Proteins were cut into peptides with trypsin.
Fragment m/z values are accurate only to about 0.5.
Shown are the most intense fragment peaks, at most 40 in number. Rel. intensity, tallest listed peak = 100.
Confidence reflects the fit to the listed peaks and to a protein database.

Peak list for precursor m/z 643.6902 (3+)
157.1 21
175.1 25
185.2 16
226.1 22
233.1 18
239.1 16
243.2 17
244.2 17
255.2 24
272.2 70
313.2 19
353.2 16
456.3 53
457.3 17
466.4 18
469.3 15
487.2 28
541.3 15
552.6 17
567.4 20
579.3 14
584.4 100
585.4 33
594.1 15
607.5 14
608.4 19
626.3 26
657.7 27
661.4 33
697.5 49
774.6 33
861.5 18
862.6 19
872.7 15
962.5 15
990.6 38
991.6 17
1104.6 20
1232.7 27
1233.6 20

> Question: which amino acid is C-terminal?
Arginine (R)

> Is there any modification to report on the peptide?
No.

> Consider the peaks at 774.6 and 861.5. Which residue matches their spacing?
Observed difference: 86.9. Matching residue: serine (S). Residue mass: 87.0.

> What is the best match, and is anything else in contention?
LYRLDLSENQIQAIPR (confidence 0.99)

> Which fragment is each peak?
175.1 y1, 255.2 y2-NH3, 272.2 y2, 456.3 y4, 457.3 y4 iso1, 567.4 y5-NH3, 584.4 y5, 585.4 y5 iso1, 661.4 b5, 697.5 y6, 774.6 b6, 861.5 b7, 990.6 b8, 991.6 b8 iso1, 1104.6 b9, 1232.7 b10, 1233.6 b10 iso1

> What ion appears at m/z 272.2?
That peak, m/z 272.2, is y2: the last 2 residues (PR), charge 1+.

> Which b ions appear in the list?
b5, b6, b7, b8, b9 and b10.